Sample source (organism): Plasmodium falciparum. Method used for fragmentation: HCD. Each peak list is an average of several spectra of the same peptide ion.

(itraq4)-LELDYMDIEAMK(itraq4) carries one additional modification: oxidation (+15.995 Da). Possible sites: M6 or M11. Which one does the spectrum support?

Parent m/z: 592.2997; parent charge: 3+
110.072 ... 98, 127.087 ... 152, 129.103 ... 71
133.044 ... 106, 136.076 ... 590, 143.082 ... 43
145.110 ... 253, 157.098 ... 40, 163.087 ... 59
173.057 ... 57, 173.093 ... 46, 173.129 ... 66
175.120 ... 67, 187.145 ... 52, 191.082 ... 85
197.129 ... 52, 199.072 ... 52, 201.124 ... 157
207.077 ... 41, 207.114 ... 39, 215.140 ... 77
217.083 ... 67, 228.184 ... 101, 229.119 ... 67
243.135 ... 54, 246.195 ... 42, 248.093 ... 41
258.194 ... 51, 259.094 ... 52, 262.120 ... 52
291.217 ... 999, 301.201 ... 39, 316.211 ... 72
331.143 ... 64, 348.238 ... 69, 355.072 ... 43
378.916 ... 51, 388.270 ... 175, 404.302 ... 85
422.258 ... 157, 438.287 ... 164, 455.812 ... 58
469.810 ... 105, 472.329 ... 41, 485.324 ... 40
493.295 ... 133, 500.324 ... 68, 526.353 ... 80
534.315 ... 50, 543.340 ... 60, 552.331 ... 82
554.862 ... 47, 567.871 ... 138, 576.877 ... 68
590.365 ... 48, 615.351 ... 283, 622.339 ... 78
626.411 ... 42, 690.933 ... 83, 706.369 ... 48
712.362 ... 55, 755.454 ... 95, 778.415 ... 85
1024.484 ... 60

The assignment to M6 agrees with y2 at 422.258, y3 at 493.295 and y4 at 622.339, while the assignment to M11 does not. The modification sits at M6, so the peptide is (itraq4)-LELDYM(ox)DIEAMK(itraq4).

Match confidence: very strong
Annotated peaks:
136.076 → Y immonium
145.110 → whole tag
258.194 → b1
291.217 → y1
422.258 → y2
472.329 → a3
493.295 → y3
500.324 → b3
615.351 → b4
622.339 → y4
778.415 → b5